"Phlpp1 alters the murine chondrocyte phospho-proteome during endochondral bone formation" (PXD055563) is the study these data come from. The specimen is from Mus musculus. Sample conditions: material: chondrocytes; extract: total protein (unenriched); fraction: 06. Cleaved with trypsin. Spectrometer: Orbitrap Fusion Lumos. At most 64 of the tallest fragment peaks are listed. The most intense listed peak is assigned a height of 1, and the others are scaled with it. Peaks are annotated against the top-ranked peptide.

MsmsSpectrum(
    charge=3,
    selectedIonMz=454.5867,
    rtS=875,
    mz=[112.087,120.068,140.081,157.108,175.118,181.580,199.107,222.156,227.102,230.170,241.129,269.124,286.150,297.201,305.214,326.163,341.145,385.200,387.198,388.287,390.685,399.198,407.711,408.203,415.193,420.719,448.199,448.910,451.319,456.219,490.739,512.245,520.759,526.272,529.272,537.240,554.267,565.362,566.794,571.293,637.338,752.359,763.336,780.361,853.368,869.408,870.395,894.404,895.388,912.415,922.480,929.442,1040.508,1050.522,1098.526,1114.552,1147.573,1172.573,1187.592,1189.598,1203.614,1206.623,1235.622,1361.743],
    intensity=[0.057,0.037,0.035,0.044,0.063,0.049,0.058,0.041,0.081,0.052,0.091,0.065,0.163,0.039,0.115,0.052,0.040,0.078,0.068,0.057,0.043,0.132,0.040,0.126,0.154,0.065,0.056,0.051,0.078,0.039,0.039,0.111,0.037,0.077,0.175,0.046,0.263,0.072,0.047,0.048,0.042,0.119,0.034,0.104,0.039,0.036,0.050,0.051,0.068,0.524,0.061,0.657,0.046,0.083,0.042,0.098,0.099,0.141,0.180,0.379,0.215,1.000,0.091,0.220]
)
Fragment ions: R-NH3 immonium 112.09; b2-NH3 269.12; b2 286.15; cleaved tag 305.21; b5-NH3^2+ 326.16; a3 387.20; b6-NH3^2+ 390.69; b6^2+ 399.20; b3 415.19; parent-NH3^3+ 448.91; y1 451.32; b7^2+ 456.22; b4-NH3 554.27; y2 565.36; b4 571.29; b6-NH3 780.36; b7-NH3 894.40; parent 1361.74
Match: REERPENK[+304.2071], 0.99
PTMs: a TMTpro tag on K8; Theoretical neutral mass: 1360.7384 Da; Precursor error: -0.1 ppm; Bond coverage: 5 of 7; Organism: Mus musculus; Residues the ladder does not order: R1-E2, P5-E6